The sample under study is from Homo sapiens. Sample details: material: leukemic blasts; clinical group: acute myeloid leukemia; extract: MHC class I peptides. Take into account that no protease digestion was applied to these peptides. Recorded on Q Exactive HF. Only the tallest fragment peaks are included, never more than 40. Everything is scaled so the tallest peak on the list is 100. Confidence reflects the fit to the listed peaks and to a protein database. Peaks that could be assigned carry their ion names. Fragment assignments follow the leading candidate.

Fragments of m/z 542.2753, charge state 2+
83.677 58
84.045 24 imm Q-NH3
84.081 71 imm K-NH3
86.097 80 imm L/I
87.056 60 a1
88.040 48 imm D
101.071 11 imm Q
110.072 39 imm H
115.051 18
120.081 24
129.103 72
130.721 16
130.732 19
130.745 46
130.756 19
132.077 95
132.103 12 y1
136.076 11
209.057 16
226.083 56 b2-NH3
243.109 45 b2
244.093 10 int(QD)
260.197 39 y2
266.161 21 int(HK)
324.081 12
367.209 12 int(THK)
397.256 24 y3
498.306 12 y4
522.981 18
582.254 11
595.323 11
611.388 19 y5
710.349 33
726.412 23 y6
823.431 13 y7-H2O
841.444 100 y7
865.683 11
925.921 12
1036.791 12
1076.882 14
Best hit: NQDDLTHKL - very strong
Mods: none
Calculated monoisotopic mass: 1082.5356 Da
Error: +0.4 ppm
Backbone bonds with an ion: 7 of 8
Source protein: DNA-directed RNA polymerase II subunit RPB1 (POLR2A, P24928)
Position in protein: 272-280
Taxon: Homo sapiens
Measured neutral mass: 1082.536 Da
Residues the ladder does not order: N1-Q2